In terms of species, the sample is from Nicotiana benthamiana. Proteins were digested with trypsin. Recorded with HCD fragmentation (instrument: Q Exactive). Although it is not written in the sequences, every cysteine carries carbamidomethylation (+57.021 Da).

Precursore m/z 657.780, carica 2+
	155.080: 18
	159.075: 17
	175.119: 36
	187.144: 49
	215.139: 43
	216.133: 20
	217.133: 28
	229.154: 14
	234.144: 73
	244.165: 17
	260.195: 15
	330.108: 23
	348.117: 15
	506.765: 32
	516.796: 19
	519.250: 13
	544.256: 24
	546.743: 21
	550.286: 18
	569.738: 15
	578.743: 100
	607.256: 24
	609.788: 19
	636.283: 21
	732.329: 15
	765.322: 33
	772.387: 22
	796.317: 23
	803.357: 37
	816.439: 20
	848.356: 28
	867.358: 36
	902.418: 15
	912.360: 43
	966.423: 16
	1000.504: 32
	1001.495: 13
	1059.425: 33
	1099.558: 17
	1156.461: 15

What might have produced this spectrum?
1. TGPFM[Oxidation]EDATDSK (prob. 99%)

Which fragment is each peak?
m/z 234.144: y2
m/z 636.283: y6
m/z 765.322: y7
m/z 912.360: y8
m/z 1059.425: y9
m/z 578.743: y10^2+
m/z 607.256: y11^2+
m/z 159.075: b2
m/z 216.133: y2-H2O
m/z 848.356: y8-CH4SO
m/z 546.743: y10-CH4SO^2+
m/z 569.738: y10-H2O^2+

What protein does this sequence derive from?
Lipoxygenase homology domain-containing protein 1-like (LOC104216230, A0A1U7VDW1, Nicotiana sylvestris), residues 41 to 52 (not unique: other genes encoding it, 1).

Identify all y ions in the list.
y2, y6, y7, y8, y9, y10 and y11.

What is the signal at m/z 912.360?
The peak at m/z 912.360 comes from y8, that is, the last 8 residues (MEDATDSK), charge 1+.